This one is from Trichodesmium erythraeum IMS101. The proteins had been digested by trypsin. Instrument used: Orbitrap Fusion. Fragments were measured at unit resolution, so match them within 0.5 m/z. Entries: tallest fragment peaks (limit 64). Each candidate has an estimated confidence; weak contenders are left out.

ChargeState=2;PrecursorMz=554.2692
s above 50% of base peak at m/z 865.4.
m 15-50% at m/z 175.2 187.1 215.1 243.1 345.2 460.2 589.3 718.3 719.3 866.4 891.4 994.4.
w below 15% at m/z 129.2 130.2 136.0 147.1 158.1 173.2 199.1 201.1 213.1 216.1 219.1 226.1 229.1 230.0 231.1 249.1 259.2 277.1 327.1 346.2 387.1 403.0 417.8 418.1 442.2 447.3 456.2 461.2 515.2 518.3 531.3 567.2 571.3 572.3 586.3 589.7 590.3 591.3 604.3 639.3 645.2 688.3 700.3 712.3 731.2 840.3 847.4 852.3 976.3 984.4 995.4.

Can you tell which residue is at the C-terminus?
Arginine, R.

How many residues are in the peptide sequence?
The peptide has 9 residues.

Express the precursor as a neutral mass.
1106.524 Da, which is the difference m/z − 1.00728 multiplied by 2.

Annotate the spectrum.
m/z 175.2: y1 +R
m/z 345.2: y3 +AV
m/z 460.2: y4 +D
m/z 589.3: y5 +E
m/z 718.3: y6 +E
m/z 865.4: y7 +F
m/z 994.4: y8 +E
m/z 243.1: b2 +LE
m/z 158.1: y1-NH3
m/z 327.1: y3-H2O
m/z 442.2: y4-H2O
m/z 571.3: y5-H2O
m/z 572.3: y5-NH3
m/z 700.3: y6-H2O
m/z 847.4: y7-H2O
m/z 215.1: a2
m/z 461.2: y4 isotope
m/z 719.3: y6 isotope
m/z 866.4: y7 isotope
m/z 995.4: y8 isotope

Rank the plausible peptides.
LEFEEDAVR
Reliability: firm
Could also be: none